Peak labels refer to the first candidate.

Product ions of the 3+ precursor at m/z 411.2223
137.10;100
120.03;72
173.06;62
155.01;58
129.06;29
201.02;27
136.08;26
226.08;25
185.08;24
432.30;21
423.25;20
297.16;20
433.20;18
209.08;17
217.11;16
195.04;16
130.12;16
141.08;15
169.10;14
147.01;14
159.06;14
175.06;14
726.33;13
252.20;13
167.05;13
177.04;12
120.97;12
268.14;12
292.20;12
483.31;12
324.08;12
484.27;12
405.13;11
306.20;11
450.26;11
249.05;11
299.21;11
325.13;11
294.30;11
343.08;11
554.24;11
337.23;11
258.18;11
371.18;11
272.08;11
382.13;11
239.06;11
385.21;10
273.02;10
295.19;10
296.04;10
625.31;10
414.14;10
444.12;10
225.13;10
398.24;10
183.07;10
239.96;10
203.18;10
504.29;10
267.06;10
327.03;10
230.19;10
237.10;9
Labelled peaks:
155.01	y1
226.08	y2
297.16	y3
483.31	y5
554.24	y6
625.31	y7
726.33	y8
432.30	y9++
201.02	b2
137.10	y1-H2O
209.08	y2-NH3
173.06	a2
Proposed peptide: AEPAHTAASVAAK[+8.0142] [confident, 99%]
Modified residues: a heavy SILAC label on K13
Theoretical neutral mass: 1230.6448 Da
Share of listed intensity explained: 34%
Cleavages seen: 9 of 12
Protein match: Mitogen-activated protein kinase 7 (MAPK7, Q13164)
Residues: 23-35
Order taken from the database: A1-E2, P3-A4, S9-V10

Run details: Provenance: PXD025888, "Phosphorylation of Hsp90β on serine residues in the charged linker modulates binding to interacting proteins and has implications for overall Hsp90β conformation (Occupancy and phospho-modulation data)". The sample was taken from Homo sapiens. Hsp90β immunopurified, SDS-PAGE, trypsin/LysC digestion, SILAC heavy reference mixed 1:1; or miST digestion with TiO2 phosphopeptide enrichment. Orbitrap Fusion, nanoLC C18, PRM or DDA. The instrument used was Orbitrap Fusion. Fragments were measured at unit resolution, so match them within 0.5 m/z.